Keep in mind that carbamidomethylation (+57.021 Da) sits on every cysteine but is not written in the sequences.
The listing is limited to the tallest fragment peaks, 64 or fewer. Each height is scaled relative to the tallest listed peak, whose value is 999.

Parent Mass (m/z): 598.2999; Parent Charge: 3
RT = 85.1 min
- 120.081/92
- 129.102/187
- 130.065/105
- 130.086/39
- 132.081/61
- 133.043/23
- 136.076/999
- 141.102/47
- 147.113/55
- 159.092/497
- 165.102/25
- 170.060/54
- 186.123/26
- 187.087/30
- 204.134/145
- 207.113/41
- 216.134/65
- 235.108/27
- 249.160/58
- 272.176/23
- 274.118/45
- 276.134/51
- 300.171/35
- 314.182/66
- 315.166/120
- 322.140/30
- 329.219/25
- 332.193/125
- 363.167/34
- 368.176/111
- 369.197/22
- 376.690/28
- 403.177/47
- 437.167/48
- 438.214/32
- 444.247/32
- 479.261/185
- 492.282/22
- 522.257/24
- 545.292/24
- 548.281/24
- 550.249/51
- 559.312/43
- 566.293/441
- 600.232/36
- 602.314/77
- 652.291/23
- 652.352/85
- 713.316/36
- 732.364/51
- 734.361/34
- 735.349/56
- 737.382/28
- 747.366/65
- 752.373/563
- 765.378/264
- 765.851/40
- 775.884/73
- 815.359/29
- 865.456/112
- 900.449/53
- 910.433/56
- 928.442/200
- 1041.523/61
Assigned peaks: Imm-F (120.081); y1-18 (129.102); y1-17 (130.086); Imm-Y (136.076); y1 (147.113); Imm-W (159.092); y2-18 (186.123); y2 (204.134); int(SF-28) (207.113); b2 (216.134); int(SF) (235.108); int(IW-28) (272.176); int(WS) (274.118); int(FQ) (276.134); int(IW) (300.171); y3-18 (314.182); y3-17 (315.166); int(TGY) (322.140); b3 (329.219); y3 (332.193); int(SFQ) (363.167); y6-17^2+ (368.176); y6^2+ (376.690); int(DTGY) (437.167); b4 (444.247); y4 (479.261); b5 (545.292); y5-18 (548.281); y5 (566.293); b6 (602.314); y6-18 (734.361); y6-17 (735.349); a7 (737.382); b7-18 (747.366); y6 (752.373); b7 (765.378); y7 (865.456); a8 (900.449); b8-18 (910.433); b8 (928.442); b9 (1041.523)
Suggested sequence: SKIDTGYYIWSFQGK, confident
Formula: C85H121N19O24
Precursor error: -3.0 ppm
Backbone bonds with an ion: 13 of 14
Organism: Trichoplusia ni
Measured neutral mass: 1791.878 Da
Residues whose order the peaks leave open: S1-K2

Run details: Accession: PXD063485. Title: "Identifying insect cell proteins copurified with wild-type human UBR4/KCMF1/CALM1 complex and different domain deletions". The sample originates from Trichoplusia ni. Experimental condition: strain: High Five cells; material: purified recombinant human UBR4/KCMF1/CALM1 complex with copurified insect proteins; extract: HisTrap affinity and size-exclusion purification. The enzyme used for digestion was trypsin. The fragmentation method was HCD, and the measurements were made on Orbitrap Exploris 480.